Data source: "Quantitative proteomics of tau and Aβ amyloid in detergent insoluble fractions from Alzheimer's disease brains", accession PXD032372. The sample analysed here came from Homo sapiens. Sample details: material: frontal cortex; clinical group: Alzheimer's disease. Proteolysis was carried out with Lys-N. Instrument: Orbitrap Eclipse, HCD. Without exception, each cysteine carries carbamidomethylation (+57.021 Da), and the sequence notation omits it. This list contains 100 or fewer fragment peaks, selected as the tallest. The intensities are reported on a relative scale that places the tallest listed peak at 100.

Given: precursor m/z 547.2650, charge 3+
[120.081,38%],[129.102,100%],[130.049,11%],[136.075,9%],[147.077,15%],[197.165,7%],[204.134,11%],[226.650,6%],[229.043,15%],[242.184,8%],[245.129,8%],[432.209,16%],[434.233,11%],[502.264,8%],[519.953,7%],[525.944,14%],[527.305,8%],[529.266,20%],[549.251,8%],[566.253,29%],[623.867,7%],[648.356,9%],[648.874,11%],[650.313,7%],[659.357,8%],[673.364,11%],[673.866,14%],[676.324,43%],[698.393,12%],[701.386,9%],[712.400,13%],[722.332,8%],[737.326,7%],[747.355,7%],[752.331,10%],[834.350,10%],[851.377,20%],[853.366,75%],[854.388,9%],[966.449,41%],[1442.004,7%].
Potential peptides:
  KESSPFINSTDTEKG 99%
PTMs: none | Chemical formula: C69H110N18O28 | Calculated monoisotopic mass: 1638.7737 Da | Precursor mass error: -0.3 ppm | Explained intensity: 28% | Source protein: Solute carrier family 12 member 5 (SLC12A5, Q9H2X9) | Residues: 46-60 | Organism: Homo sapiens | Measured neutral mass: 1638.773 Da | Residues the ladder does not order: K1-S4, S9-T10, T12-E13, K14-G15
Annotation:
y2: 204.134
y4: 434.233
y5: 549.251
y7: 737.326
y8: 851.377
b4: 432.209
b5: 529.266
b6: 676.324
y8-NH3: 834.350
y14-H2O²⁺: 747.355
imm. F: 120.081